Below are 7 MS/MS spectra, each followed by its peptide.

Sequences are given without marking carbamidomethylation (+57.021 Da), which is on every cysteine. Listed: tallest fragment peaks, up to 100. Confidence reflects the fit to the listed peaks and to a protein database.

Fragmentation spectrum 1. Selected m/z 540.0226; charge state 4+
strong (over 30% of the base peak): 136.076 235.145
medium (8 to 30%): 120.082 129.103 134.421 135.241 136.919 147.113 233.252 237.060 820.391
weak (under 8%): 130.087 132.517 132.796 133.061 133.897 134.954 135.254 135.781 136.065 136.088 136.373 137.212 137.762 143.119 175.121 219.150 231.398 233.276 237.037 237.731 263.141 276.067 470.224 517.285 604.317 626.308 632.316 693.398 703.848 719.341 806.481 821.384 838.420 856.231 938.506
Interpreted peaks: 120.082 (imm F), 129.103 (y1-H2O), 130.087 (y1-NH3), 136.076 (imm Y), 147.113 (y1), 235.145 (a2), 263.141 (b2), 470.224 (y8-H2O²⁺), 517.285 (y4), 604.317 (y5), 632.316 (y18³⁺), 719.341 (y6), 820.391 (y7)
Best match: YVAGNGFHIIGAHTDSPCLK
Estimated confidence: highly likely, 90%
Elemental formula: C96H145N27O28S; Measured neutral mass: 2156.061 Da

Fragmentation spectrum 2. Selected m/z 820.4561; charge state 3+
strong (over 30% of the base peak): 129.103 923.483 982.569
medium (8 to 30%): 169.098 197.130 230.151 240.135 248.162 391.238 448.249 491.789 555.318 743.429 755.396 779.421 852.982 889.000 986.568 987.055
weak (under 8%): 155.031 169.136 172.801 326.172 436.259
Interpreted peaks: 129.103 (y1-H2O), 169.098 (internal AP), 169.136 (internal PV-CO), 197.130 (internal PV), 230.151 (a2), 240.135 (b2-H2O), 248.162 (y2), 326.172 (internal PVE), 436.259 (internal PVAPA), 448.249 (y4), 491.789 (y10²⁺), 555.318 (internal PVETK), 743.429 (y7), 755.396 (b7), 779.421 (b15-NH3²⁺), 852.982 (y17²⁺), 923.483 (b9), 982.569 (y10), 986.568 (y20²⁺)
Best match: KEETPVAPAPVETKPAAPVVAETK
Estimated confidence: highly likely, 90%
Elemental formula: C110H183N27O36; Measured neutral mass: 2458.346 Da

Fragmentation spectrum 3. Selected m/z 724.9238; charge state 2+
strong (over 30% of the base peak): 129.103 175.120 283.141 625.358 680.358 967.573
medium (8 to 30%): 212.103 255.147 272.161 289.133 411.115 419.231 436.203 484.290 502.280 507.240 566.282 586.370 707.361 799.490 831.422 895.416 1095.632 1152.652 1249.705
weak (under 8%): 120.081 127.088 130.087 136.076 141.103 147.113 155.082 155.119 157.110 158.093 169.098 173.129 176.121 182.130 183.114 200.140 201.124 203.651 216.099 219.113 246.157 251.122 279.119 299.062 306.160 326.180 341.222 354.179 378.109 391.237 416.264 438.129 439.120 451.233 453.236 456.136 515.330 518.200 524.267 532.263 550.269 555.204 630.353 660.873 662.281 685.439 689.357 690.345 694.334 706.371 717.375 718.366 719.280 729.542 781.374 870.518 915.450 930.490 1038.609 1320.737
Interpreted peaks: 127.088 (internal PG-CO), 141.103 (internal AP-CO), 155.082 (internal PG), 157.110 (y1-H2O), 158.093 (y1-NH3), 169.098 (internal AP), 175.120 (y1), 176.121 (y1 M+1), 182.130 (b2-H2O), 183.114 (b2-NH3), 200.140 (b2), 212.103 (internal PGG), 246.157 (y2), 283.141 (internal PAN), 341.222 (internal AVGI), 354.179 (internal APAN), 416.264 (y4), 451.233 (internal PGGAPA), 484.290 (y10²⁺), 515.330 (y5), 586.370 (y6), 625.358 (y14²⁺), 660.873 (y15²⁺), 685.439 (y7), 870.518 (y9), 967.573 (y10), 1038.609 (y11), 1095.632 (y12), 1152.652 (y13), 1249.705 (y14), 1320.737 (y15)
Best match: KAPGGAPANVAVGIAR
Estimated confidence: almost certain, 99%
Elemental formula: C63H109N21O18; Measured neutral mass: 1447.833 Da

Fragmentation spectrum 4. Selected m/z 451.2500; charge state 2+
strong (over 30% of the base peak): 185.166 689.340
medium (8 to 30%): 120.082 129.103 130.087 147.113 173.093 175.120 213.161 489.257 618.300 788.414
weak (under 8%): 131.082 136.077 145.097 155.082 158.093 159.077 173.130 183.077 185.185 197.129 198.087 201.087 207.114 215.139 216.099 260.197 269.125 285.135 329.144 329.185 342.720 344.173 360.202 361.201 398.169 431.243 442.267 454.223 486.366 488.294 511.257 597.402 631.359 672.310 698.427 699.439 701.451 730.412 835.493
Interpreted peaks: 158.093 (y1-NH3), 173.093 (internal AE-CO), 175.120 (y1), 183.077 (internal AE-H2O), 185.166 (a2), 201.087 (internal AE), 213.161 (b2), 344.173 (y2-NH3), 361.201 (y2), 489.257 (y3), 618.300 (y4), 672.310 (y5-NH3), 689.340 (y5), 788.414 (y6)
Best match: LVAEQWR
Estimated confidence: almost certain, 99%
Elemental formula: C41H64N12O11; Measured neutral mass: 900.485 Da

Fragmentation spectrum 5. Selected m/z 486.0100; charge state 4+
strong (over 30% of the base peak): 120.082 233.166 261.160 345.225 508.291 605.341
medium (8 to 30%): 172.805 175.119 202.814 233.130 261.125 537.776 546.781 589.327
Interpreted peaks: 120.082 (imm F), 175.119 (y1), 233.130 (internal PY-CO), 233.166 (a2), 261.125 (internal PY), 261.160 (b2), 345.225 (y3), 508.291 (y4), 537.776 (b9-H2O²⁺), 546.781 (b9²⁺), 605.341 (y5)
Best match: LFILDHHDTLMPYLGR
Estimated confidence: highly likely, 90%
Elemental formula: C90H137N23O23S; Measured neutral mass: 1940.011 Da

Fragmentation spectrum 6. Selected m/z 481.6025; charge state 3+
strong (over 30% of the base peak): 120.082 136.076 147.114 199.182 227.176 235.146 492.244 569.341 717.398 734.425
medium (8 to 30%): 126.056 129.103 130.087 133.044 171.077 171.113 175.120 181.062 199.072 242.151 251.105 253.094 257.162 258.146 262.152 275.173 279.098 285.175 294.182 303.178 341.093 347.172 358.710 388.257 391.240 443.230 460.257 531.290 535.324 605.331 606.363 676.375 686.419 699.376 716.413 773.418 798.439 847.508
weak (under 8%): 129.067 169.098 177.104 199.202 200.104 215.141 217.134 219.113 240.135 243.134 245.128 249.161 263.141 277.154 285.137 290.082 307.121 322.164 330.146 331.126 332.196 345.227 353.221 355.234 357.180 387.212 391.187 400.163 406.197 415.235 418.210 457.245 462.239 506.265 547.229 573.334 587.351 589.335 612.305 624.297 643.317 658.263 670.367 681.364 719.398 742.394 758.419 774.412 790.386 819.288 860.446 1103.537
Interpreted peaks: 175.120 (y1), 199.182 (a2), 227.176 (b2), 242.151 (internal LGA), 245.128 (y2-NH3), 262.152 (y2), 331.126 (internal GADS), 355.234 (internal ILGA), 357.180 (internal LGAD), 387.212 (y7²⁺), 492.244 (y4), 605.331 (y5), 773.418 (y7), 860.446 (y8), 1103.537 (y11)
Best match: LILGADSPAITESR
Estimated confidence: almost certain, 99%
Elemental formula: C62H107N17O22; Measured neutral mass: 1441.786 Da

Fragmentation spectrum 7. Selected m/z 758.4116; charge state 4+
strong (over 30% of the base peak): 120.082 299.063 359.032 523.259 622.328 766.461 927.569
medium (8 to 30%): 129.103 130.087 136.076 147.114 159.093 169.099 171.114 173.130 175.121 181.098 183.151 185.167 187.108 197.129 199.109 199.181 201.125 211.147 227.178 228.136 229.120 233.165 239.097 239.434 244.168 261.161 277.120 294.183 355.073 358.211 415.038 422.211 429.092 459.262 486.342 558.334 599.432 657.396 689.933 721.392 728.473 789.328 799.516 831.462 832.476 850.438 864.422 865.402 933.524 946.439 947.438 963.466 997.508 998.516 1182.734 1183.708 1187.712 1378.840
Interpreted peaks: 175.121 (y1), 486.342 (y4), 599.432 (y5), 689.933 (y13²⁺), 728.473 (y6), 789.328 (b8), 799.516 (y7), 1182.734 (y11), 1378.840 (y13)
Best match: ADSDEVTAPPAAAIAGSQPVGVNIAELVLVR
Estimated confidence: highly likely, 90%
Elemental formula: C132H220N36O45; Measured neutral mass: 3029.617 Da

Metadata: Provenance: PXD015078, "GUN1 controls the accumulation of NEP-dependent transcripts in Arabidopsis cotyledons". The origin of the sample is Arabidopsis thaliana. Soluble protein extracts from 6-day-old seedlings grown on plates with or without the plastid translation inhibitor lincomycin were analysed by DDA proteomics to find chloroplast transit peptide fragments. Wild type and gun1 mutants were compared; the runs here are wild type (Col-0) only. Cleaved with trypsin. The instrument in this experiment was Q Exactive.